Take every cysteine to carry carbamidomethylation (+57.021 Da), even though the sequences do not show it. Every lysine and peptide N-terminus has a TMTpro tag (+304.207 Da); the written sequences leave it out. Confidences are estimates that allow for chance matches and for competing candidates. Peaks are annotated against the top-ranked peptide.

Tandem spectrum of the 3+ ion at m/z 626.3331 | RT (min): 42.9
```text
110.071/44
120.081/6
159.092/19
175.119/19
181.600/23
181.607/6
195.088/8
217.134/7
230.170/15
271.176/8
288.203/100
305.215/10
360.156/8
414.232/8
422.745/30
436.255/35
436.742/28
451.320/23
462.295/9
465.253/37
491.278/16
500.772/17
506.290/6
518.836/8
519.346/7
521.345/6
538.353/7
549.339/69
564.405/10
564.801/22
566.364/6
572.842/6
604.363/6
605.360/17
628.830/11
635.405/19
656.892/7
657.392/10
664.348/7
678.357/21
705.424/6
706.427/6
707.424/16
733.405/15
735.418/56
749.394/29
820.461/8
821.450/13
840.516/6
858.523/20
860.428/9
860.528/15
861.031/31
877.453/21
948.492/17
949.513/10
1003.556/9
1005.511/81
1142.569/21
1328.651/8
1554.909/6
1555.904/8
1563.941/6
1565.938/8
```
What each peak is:
110.071  immonium H
120.081  immonium F
159.092  immonium W
175.119  y1+
195.088  HG internal
271.176  y2-NH3+
288.203  y2+
305.215  tag ion
436.255  b1+
436.742  b4++
465.253  b5++
500.772  b6++
521.345  a2+
549.339  b2+
564.801  b7++
628.830  b9++
664.348  b10++
678.357  y6+
707.424  a3+
735.418  b3+
749.394  y7+
860.428  y8-NH3+
877.453  y8+
948.492  y9+
1005.511  y10+
1142.569  y11+
1328.651  y12+
Leading candidate: MLWHGAQAGAFDLR
How sure: almost certain, 99%
Competing matches: none close
Modifications: only the fixed ones
Formula: C79[13C]7H130N22[15N]2O21S
Mass error: +1.9 ppm
Explained intensity: 63%
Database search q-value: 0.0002
From protein: Delta-aminolevulinic acid dehydratase (Alad, P10518)
Organism: Mus musculus
Measured neutral mass: 1875.977 Da
Peptide ends: one end was not made by the enzyme
Order taken from the database: F11-D12

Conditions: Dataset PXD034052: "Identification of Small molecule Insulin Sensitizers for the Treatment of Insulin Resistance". The origin of the sample is Mus musculus. Sample conditions: multiplex: pooled TMTpro-16plex channels of mixed experimental conditions. Digestion enzyme: trypsin. The spectra come from Orbitrap Eclipse, and fragmentation was by HCD.